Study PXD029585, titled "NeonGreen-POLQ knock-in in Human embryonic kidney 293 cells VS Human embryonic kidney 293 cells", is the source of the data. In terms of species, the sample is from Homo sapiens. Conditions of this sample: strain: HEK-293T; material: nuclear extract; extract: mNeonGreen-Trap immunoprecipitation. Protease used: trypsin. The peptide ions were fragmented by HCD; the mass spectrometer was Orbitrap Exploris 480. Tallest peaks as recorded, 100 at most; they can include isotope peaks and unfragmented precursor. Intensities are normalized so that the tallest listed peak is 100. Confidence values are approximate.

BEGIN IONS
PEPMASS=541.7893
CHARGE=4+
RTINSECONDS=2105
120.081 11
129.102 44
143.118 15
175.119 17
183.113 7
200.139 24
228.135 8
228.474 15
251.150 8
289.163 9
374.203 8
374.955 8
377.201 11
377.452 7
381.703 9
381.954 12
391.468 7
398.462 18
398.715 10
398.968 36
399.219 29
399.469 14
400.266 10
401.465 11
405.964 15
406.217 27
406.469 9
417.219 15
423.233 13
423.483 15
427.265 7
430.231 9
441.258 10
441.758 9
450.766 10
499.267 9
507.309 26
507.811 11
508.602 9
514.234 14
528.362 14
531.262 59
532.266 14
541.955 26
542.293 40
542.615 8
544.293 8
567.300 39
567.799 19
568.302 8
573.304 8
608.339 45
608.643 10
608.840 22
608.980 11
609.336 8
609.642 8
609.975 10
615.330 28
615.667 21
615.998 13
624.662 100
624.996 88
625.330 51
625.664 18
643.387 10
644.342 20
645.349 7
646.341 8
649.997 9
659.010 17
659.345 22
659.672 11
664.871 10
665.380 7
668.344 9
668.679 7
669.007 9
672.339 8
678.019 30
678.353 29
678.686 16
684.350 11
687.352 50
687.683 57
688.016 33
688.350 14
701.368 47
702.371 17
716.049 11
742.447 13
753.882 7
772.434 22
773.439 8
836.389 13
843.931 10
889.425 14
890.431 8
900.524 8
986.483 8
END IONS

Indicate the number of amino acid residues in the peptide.
Number of residues: 18.

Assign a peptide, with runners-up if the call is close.
1. NLLHDNELSDLKEDKPRK - almost certain

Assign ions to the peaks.
608.339 (y10++), 129.102 (y1-H2O), 507.309 (y8++), 200.139 (a2), 772.434 (y6), 608.840 (y10++ M+1), 528.362 (y4), 836.389 (b7), 507.811 (y8++ M+1), 608.980 (y15+++ M+1), 450.766 (y7++), 400.266 (y3), 843.931 (y14++), 643.387 (y5), 608.643 (y15+++), 773.439 (y6 M+1), 646.341 (y16+++), 609.336 (y10++ M+2), 900.524 (y7), 228.135 (b2)

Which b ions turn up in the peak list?
b2 and b7.